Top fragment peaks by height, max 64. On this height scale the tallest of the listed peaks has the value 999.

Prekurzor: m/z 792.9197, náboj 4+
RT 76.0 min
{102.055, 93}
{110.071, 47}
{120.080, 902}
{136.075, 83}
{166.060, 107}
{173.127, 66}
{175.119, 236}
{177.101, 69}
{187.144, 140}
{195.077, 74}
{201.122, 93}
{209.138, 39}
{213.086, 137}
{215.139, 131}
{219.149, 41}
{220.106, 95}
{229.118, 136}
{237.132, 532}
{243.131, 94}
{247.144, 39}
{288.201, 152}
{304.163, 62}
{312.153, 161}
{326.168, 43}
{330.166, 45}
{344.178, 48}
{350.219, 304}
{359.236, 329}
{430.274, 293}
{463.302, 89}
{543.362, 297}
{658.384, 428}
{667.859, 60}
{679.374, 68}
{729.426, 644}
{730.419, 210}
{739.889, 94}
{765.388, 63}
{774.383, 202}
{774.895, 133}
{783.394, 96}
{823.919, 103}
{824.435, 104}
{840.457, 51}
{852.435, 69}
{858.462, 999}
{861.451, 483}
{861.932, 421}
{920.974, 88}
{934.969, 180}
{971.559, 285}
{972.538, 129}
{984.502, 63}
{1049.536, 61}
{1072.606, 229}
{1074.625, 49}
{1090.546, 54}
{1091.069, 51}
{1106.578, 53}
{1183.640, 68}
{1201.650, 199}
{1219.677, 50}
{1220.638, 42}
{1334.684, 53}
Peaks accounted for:
mz,ion
175.119,y(1)
288.201,y(2)
359.236,y(3)
430.274,y(4)
543.362,y(5)
658.384,y(6)
729.426,y(7)
858.462,y(8)
971.559,y(9)
1072.606,y(10)
1201.650,y(11)
237.132,b(2)
350.219,b(3)
463.302,b(4)
679.374,b(6)
1106.578,b(10)
1219.677,b(11)
1334.684,b(12)
667.859,b(12)++
739.889,b(14)++
783.394,b(15)++
861.451,b(17)++
934.969,b(18)++
984.502,b(19)++
1220.638,b(23)++
840.457,y(8)-H2O
1183.640,y(11)-H2O
774.383,b(15)-H2O++
774.895,b(15)-NH3++
823.919,b(16)-H2O++
824.435,b(16)-NH3++
852.435,b(17)-H2O++
1090.546,b(21)-H2O++
209.138,a(2)
187.144,int(LT-CO)
201.122,int(LD-CO)
215.139,int(LT)
219.149,int(FV-CO)
229.118,int(LD)
247.144,int(FV)
304.163,int(VGF)
312.153,int(LTD-H2O)
326.168,int(ETL-H2O)
330.166,int(LTD)
344.178,int(ETL)
102.055,imm. E
110.071,imm. H
120.080,imm. F
Candidates, best first: {"VHILTDGRDVLDGSSVGFVETLEADLAALR": 0.99}
Elemental formula: C138H226N38O47
Theoretical neutral mass: 3167.6463 Da
Bond coverage: 22 of 29
Observed mass: 3167.650 Da
Order taken from the database: V1-H2, T5-D6, G7-V10, G13-S14, V16-G17

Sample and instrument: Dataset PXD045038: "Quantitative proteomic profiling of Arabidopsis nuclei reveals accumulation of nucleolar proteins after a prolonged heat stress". Derived from Arabidopsis thaliana. Sample conditions: strain: Col-0; material: seedling nuclei; time: 15-day-old seedlings; medium: MS medium with 1% sucrose; extract: nuclear protein extract. The proteins underwent trypsin digestion. Source instrument: Q Exactive Plus.